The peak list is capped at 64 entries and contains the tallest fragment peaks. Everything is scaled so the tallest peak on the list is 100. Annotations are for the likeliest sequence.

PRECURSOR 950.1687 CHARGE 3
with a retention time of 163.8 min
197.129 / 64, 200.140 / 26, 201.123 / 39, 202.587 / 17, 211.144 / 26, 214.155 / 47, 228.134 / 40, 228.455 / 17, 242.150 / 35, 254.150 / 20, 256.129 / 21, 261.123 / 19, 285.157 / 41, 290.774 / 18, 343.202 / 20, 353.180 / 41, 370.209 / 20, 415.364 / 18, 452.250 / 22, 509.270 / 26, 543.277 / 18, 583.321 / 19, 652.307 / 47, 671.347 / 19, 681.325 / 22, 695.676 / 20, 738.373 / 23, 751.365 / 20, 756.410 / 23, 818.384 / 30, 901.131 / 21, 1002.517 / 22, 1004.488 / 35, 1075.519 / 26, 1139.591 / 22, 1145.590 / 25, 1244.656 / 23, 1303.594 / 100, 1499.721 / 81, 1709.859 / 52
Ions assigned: 197.129 is int(VP) | 200.140 is int(QV-CO) | 211.144 is int(PI) | 214.155 is a(2) | 228.134 is int(QV) | 242.150 is b(2) | 285.157 is int(QVG) | 353.180 is b(3)-NH3 | 370.209 is b(3) | 452.250 is b(4)-NH3 | 509.270 is b(5)-NH3 | 652.307 is y(11)++ | 681.325 is y(6) | 756.410 is b(7) | 818.384 is y(7) | 1004.488 is y(8) | 1075.519 is y(9) | 1303.594 is y(11) | 1499.721 is y(13) | 1709.859 is y(15)
Potential peptides:
#1 QIQVGMVGINVPIPVPMAWHSFGGWK | 0.90
Formula: C134H202N34O31S2
Monoisotopic mass: 2847.4717 Da
Error: +4.4 ppm
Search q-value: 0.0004
Protein match: methylmalonate-semialdehyde dehydrogenase (CoA acylating) (mmsA, Q1LRY4)
Position in protein: 436-461
Taxon: Cupriavidus metallidurans
Neutral mass: 2847.484 Da

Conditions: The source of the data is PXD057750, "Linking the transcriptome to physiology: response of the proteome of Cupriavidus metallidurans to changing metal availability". Species: Cupriavidus metallidurans CH34. Cleaved with trypsin. Fragmentation by HCD; spectra measured on Orbitrap Exploris 480.